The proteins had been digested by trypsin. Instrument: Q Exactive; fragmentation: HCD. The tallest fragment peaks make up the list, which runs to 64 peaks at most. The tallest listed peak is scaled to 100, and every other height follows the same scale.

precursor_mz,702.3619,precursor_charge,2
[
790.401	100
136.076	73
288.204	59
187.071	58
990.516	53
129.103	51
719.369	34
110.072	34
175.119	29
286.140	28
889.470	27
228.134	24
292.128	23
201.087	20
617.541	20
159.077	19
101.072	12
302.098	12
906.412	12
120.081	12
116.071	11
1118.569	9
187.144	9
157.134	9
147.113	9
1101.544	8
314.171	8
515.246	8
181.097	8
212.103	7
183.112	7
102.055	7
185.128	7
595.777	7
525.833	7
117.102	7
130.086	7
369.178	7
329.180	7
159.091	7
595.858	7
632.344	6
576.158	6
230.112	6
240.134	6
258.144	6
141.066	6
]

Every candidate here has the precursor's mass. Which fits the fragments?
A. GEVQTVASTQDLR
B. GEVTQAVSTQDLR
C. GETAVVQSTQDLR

The answer is GEVQTVASTQDLR, option A. The counts of b and y ions that match are 11 for A, 9 for B and 5 for C.

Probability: 99%
Fragment ions: 101.072 is Imm-Q, 102.055 is Imm-E, 159.077 is a2+, 175.119 is y1+, 187.071 is b2+, 212.103 is QT-H2O internal, 228.134 is VQ internal, 230.112 is QT internal, 258.144 is a3+, 286.140 is b3+, 288.204 is y2+, 329.180 is VQT internal, 515.246 is b5+, 632.344 is y5+, 719.369 is y6+, 790.401 is y7+, 889.470 is y8+, 990.516 is y9+, 1101.544 is y10-NH3+, 1118.569 is y10+